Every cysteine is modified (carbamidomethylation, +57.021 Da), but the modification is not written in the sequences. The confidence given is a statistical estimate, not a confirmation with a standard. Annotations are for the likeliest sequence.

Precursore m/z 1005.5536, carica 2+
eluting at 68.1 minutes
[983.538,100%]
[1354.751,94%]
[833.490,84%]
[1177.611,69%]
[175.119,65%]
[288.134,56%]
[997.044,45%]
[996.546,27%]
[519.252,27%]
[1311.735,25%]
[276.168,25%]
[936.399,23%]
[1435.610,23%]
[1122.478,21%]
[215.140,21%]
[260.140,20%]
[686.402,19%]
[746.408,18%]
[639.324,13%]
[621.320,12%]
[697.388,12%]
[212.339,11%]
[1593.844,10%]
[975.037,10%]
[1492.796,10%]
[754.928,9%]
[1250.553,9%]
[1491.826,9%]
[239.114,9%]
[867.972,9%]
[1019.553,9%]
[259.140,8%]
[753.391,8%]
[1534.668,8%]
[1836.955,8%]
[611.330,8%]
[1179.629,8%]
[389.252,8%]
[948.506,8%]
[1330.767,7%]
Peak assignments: y1 (175.12); y2 (276.17); y3 (389.25); y7 (833.49); y8 (948.51); y9 (1019.55); y12++ (686.40); y13++ (754.93); b2 (288.13); b5 (639.32); b10 (1177.61); b15++ (867.97); y2-NH3 (259.14); y12-NH3 (1354.75); y13-NH3 (1491.83); y13-NH3++ (746.41); b5-H2O (621.32); b13-NH3++ (753.39); a2 (260.14); a5 (611.33); precursor-H2O++ (996.55); precursor-NH3++ (997.04); internal IT (215.14); internal TH (239.11)
Sequences that fit:
- TWITHPVRADIMTVLTR - 99%
Formula: C90H148N26O24S
Monoisotopic mass: 2009.0881 Da
Error: +2.3 ppm
Explained intensity: 68%
Cleavages seen: 9 of 16
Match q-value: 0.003
Protein: Acyl-CoA dehydrogenase domain-containing protein (HYPDE_23628, N0B796)
Protein positions: 322-338

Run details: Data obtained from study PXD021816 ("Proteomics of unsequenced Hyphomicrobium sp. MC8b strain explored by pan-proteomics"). The sample is from Hyphomicrobium sp. MC8b. Sample details: strain: MC8b; material: cells; medium: mineral minimal medium; time: exponential phase; genome: PRJEB40967. Proteolysis was carried out with trypsin. Measurements were performed with Q Exactive HF as the instrument.